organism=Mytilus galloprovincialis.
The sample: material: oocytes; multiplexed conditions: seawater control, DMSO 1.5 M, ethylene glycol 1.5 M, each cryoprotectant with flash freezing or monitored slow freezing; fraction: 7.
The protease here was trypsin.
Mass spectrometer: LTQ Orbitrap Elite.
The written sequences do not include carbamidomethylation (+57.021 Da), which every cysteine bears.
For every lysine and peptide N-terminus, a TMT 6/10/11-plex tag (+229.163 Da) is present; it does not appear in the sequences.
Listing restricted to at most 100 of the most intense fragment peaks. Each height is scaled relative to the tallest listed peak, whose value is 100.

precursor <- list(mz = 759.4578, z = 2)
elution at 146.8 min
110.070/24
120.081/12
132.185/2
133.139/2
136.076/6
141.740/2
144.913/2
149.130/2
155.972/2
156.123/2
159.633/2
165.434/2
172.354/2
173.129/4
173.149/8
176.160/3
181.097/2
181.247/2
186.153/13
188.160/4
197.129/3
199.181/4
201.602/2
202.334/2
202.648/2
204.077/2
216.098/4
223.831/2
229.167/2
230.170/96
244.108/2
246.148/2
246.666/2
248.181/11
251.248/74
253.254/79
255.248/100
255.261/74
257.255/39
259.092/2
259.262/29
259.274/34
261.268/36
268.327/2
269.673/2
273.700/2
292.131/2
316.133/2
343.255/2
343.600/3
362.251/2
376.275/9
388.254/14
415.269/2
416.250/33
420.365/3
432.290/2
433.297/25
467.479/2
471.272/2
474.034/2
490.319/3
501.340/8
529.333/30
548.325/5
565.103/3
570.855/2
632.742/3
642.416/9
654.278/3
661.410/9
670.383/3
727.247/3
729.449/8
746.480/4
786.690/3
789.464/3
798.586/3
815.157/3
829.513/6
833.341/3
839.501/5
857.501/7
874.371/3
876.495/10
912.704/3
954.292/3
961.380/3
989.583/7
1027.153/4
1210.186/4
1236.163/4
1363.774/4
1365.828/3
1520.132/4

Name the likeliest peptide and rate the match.
WLISQIN(deam)GK (high, 99%)

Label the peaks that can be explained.
230.170 = intact tag, 376.275 = y1, 388.254 = a1, 416.250 = b1, 433.297 = y2, 501.340 = a2, 529.333 = b2, 548.325 = y3, 642.416 = b3, 661.410 = y4, 729.449 = b4, 789.464 = y5, 829.513 = a5, 839.501 = b5-H2O, 857.501 = b5, 876.495 = y6, 989.583 = y7